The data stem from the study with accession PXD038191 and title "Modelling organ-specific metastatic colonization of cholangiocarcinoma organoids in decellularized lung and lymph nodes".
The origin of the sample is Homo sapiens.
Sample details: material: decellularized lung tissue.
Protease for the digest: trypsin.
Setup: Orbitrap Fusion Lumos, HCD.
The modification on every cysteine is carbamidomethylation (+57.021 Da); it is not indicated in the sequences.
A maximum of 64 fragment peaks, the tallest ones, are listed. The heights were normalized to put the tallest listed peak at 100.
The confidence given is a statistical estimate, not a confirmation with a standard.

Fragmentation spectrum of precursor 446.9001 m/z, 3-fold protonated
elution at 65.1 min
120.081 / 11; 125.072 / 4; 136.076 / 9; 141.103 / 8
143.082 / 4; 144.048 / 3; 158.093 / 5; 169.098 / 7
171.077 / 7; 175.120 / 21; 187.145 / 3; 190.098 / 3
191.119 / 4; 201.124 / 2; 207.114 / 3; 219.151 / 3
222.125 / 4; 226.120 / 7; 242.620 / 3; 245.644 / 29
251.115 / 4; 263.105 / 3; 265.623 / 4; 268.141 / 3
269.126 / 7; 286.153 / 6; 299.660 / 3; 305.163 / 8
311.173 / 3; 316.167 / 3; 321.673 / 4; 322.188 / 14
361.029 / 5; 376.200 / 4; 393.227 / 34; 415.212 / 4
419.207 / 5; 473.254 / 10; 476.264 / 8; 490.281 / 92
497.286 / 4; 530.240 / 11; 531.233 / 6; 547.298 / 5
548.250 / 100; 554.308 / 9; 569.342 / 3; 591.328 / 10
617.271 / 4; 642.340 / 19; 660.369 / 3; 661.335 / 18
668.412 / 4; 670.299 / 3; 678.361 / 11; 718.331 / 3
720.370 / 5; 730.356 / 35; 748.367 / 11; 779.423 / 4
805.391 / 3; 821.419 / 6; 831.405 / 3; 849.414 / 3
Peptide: ERFN[Deamidated]ISTPAFR 99%
Modified residues: deamidation on N4 | Chemical formula: C60H91N17O18 | Monoisotopic mass: 1337.6728 Da | Precursor mass error: +4.2 ppm | Matched intensity: 76% | Cleavages seen: 8 of 10 | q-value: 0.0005 | From protein: Laminin subunit alpha-3 (LAMA3, Q16787) | Species: Homo sapiens | Observed mass: 1337.678 Da | Residues whose order the peaks leave open: E1-R2, F3-N4
Fragment ions: 175.120: y(1) | 322.188: y(2) | 393.227: y(3) | 490.281: y(4) | 245.644: y(4)++ | 591.328: y(5) | 678.361: y(6) | 286.153: b(2) | 548.250: b(4) | 661.335: b(5) | 748.367: b(6) | 849.414: b(7) | 158.093: y(1)-NH3 | 305.163: y(2)-NH3 | 376.200: y(3)-NH3 | 473.254: y(4)-NH3 | 268.141: b(2)-H2O | 269.126: b(2)-NH3 | 415.212: b(3)-H2O | 530.240: b(4)-H2O | 265.623: b(4)-H2O++ | 730.356: b(6)-H2O | 831.405: b(7)-H2O | 720.370: a(6) | 821.419: a(7) | 141.103: PA-CO internal | 169.098: PA internal | 201.124: IS internal | 263.105: FN[Deamidated] internal | 316.167: PAF internal | 419.207: RFN[Deamidated] internal | 120.081: immonium F